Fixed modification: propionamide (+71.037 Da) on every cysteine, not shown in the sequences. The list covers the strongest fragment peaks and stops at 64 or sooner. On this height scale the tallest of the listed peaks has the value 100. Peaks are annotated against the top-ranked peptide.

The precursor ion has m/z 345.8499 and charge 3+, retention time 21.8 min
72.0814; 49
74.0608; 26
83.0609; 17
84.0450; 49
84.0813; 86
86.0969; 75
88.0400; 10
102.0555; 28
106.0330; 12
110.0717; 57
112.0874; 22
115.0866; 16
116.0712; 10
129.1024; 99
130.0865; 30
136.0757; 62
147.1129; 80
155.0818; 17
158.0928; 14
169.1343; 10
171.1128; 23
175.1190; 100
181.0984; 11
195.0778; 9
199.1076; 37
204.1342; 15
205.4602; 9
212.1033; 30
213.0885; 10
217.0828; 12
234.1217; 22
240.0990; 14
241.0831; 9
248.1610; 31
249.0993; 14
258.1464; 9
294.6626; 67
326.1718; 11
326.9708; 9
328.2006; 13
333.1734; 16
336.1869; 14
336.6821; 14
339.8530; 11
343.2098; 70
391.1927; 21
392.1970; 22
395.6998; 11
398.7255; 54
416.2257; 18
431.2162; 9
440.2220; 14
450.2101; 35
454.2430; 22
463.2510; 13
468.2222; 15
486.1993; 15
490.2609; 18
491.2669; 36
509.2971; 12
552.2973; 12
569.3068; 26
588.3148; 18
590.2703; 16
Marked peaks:
- 175.1190: y1 +R
- 343.2098: y3 +PA
- 569.3068: y5 +PE
- 398.7255: y7^2+ +AR
- 454.2430: y8^2+ +E[Dehydrated]
- 240.0990: b2 +QE[Dehydrated]
- 234.1217: b4^2+ +AR
- 395.6998: b7^2+ +PEP
- 431.2162: b8^2+ +A
- 158.0928: y1-NH3
- 450.2101: b4-NH3
- 212.1033: a2
- 84.0450: E-H2O immonium
- 102.0555: E immonium
- 112.0874: R-NH3 immonium
Candidates, best first:
* QE[Dehydrated]ARPEPAR (good, 85%)
Modifications: dehydration on E2 | Precursor error: +2.1 ppm | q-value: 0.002

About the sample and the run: organism=Homo sapiens. The sample: material: anti-Flag immunoprecipitate from whole-cell lysate; extract: Flag affinity pull-down, SDS-PAGE gel bands. The peptides result from digestion with trypsin. Peptides were fragmented with HCD and the spectra were recorded on Q Exactive HF.